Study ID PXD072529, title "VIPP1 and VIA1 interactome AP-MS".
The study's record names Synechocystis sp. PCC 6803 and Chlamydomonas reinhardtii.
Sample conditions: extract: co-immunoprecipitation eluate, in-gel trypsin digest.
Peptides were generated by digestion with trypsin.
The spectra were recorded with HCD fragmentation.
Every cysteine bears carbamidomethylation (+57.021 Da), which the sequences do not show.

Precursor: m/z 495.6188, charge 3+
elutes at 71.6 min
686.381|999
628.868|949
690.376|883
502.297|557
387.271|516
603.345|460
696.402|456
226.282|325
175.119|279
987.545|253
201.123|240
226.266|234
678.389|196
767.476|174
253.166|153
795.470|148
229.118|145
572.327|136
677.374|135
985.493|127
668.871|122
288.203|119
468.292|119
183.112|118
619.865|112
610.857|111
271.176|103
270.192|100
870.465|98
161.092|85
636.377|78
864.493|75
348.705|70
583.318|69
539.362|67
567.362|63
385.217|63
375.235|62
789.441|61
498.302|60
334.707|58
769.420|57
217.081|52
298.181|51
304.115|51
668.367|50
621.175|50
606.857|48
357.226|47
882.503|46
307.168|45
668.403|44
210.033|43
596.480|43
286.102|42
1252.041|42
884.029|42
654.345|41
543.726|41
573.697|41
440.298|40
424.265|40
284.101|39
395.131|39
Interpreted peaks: 175.119 y(1) +R, 288.203 y(2) +L, 387.271 y(3) +V, 502.297 y(4) +D, 603.345 y(5) +T, 690.376 y(6) +S, 789.441 y(7) +V, 987.545 y(9) +PT, 572.327 y(10)^2 +R, 628.868 y(11)^2 +L, 686.381 y(12)^2 +D, 229.118 b(2) +LD, 498.302 b(4) +LR, 298.181 b(5)^2 +P, 696.402 b(6) +T, 348.705 b(6)^2, 795.470 b(7) +V, 882.503 b(8) +S, 270.192 y(2)-H2O, 271.176 y(2)-NH3, 619.865 y(11)-H2O^2, 677.374 y(12)-H2O^2, 678.389 b(6)-H2O, 864.493 b(8)-H2O, 201.123 a(2), 668.403 a(6), 767.476 a(7), 217.081 internal TD, 286.102 internal STD-H2O, 304.115 internal STD, 385.217 internal DLR, 468.292 internal LRPT
Interpretation: LDLRPTVSTDVLR, secure
Error: -0.9 ppm
Share of listed intensity explained: 75%
Cleavages seen: 12 of 12
Protein: Uncharacterized protein (CHLRE_03g165950v5, A8IFD3)
Location: 296-308
Protein's organism: Chlamydomonas reinhardtii
Neutral mass: 1483.835 Da